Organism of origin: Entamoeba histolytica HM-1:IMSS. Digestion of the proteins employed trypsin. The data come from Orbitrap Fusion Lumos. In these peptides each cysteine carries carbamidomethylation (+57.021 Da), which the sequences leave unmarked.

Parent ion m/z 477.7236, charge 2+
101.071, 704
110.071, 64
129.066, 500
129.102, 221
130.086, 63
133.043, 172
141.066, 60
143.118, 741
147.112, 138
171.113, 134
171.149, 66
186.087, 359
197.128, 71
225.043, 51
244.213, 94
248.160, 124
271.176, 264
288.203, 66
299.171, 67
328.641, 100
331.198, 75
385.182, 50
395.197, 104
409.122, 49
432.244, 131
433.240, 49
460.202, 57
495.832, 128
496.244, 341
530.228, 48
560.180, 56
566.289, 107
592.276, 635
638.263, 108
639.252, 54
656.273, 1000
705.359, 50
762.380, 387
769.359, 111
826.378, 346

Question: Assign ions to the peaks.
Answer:
147.112,y1 +K
248.160,y2 +T
395.197,y3 +M[+15.9949]
496.244,y4 +T
656.273,y5 +C
328.641,y5++
769.359,y6 +L
385.182,y6++
826.378,y7 +G
129.066,b2 +GA
186.087,b3 +G
299.171,b4 +L
129.102,y1-H2O
130.086,y1-NH3
331.198,y3-CH4SO
432.244,y4-CH4SO
592.276,y5-CH4SO
638.263,y5-H2O
639.252,y5-NH3
705.359,y6-CH4SO
762.380,y7-CH4SO
101.071,a2
271.176,a4
143.118,internal GL-CO
171.113,internal GL
409.122,internal CTM[+15.9949]
133.043,immonium C(cam)

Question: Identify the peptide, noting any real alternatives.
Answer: GAGLCTM[+15.9949]TK, probability 99%